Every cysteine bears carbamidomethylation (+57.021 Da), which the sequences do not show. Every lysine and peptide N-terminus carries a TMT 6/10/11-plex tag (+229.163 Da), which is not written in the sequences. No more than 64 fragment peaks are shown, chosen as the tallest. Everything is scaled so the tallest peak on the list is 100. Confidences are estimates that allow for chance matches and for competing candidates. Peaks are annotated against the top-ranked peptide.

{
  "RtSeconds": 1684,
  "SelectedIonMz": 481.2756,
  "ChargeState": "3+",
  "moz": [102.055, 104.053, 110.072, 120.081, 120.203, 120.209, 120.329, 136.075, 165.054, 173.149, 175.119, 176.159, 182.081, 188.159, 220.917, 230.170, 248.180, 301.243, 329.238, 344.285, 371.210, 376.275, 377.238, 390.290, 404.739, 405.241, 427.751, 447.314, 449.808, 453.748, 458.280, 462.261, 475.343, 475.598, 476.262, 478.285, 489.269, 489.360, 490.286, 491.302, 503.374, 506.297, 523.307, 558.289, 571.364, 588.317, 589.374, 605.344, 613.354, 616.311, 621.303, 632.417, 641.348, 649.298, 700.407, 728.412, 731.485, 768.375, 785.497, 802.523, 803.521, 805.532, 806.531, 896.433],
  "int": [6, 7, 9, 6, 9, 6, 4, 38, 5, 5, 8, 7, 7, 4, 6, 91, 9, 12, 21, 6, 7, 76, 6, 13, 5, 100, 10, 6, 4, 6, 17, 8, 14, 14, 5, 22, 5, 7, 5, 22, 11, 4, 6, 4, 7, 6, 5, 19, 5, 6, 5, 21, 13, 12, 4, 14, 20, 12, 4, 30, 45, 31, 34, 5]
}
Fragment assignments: intact tag at 230.170, y1 at 376.275, immonium Y at 136.075, y2 at 475.343, precursor-NH3+++ at 475.598, b4 at 768.375, b2 at 490.286, b6 at 896.433
Proposed sequence: PYYDAGAVK
ID confidence: 99%
Monoisotopic mass: 1440.8019 Da; Precursor mass error: +2.2 ppm

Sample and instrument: The sample was sourced from Oceanidesulfovibrio marinus. Recorded for this sample: run type: fraction series; strain: CS1; material: cells. The sample was digested using trypsin. The instrument in this experiment was Q Exactive Plus; ions were fragmented by HCD.